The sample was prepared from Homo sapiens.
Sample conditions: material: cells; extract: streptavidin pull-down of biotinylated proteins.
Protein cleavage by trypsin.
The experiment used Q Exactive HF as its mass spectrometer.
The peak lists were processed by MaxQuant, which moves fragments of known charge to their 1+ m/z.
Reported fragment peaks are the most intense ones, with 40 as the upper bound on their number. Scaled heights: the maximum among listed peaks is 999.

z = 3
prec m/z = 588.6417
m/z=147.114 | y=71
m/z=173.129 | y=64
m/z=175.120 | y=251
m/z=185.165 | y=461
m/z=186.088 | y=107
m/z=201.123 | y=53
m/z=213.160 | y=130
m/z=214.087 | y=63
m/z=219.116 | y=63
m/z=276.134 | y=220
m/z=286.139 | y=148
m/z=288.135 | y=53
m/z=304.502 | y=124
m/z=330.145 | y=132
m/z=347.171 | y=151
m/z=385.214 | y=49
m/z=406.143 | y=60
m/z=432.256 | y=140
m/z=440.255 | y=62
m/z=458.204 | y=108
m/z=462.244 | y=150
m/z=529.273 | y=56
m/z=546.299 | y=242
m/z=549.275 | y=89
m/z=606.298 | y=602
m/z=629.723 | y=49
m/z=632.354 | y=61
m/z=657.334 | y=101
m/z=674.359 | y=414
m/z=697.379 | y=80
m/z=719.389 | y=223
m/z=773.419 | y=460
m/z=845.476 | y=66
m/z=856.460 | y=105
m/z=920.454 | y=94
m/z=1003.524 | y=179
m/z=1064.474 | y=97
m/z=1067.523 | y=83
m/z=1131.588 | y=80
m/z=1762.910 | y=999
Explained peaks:
ion	m/z
y1 +R	175.120
y4 +GLS	432.256
y5 +N	546.299
y6 +Q	674.359
y7 +V	773.419
y8 +M[+15.9949]	920.454
y9 +F	1067.523
b2 +IV	213.160
b4 +GD	385.214
b7 +LAQ	697.379
y5-NH3	529.273
y6-NH3	657.334
y8-CH4SO	856.460
y9-CH4SO	1003.524
y10-CH4SO	1131.588
a2	185.165
internal GDL	286.139
internal AQF	347.171
Possible peptides: {"IVGDLAQFM[+15.9949]VQNGLSR": "99%"}
Formula: C76H126N22O24S
Calculated monoisotopic mass: 1762.9036 Da
Intensity explained: 48%
Organism: Homo sapiens
Precursor neutral mass: 1762.903 Da